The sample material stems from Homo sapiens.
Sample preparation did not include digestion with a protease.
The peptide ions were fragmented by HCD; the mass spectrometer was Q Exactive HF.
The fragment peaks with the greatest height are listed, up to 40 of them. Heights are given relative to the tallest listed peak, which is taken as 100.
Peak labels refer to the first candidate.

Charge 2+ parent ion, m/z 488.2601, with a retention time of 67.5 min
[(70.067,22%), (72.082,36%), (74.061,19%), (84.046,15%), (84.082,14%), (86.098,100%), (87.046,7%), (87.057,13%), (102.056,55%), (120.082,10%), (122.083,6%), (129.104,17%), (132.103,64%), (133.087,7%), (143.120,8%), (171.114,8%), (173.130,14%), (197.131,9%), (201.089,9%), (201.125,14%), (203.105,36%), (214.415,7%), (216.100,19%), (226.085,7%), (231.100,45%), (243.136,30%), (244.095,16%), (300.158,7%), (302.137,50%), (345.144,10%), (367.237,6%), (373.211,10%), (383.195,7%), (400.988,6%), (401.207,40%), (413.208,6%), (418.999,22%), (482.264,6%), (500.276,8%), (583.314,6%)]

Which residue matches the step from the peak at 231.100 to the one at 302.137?
It works out to 71.037, which fits alanine (A) (residue mass 71.037).

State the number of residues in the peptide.
Number of residues: 9.

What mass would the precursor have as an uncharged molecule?
974.506 Da [(m/z − 1.00728) × 2].

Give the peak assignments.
[(132.103, "y(1) +L"), (231.100, "b(2) +TE"), (302.137, "b(3) +A"), (401.207, "b(4) +V"), (500.276, "b(5) +V"), (243.136, "y(2)-H2O"), (383.195, "b(4)-H2O"), (482.264, "b(5)-H2O"), (583.314, "b(6)-H2O"), (74.061, "a(1)"), (203.105, "a(2)"), (373.211, "a(4)"), (143.120, "int. AV-CO"), (171.114, "int. AV"), (173.130, "int. VT-CO"), (201.089, "int. EA"), (201.125, "int. VT"), (216.100, "int. TN"), (226.085, "int. NE-H2O"), (244.095, "int. NE"), (300.158, "int. EAV"), (345.144, "int. TNE"), (72.082, "imm V"), (84.046, "imm E-H2O"), (86.098, "imm L/I"), (87.057, "imm N"), (102.056, "imm E")]

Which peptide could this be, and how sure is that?
  TEAVVTNEL, confident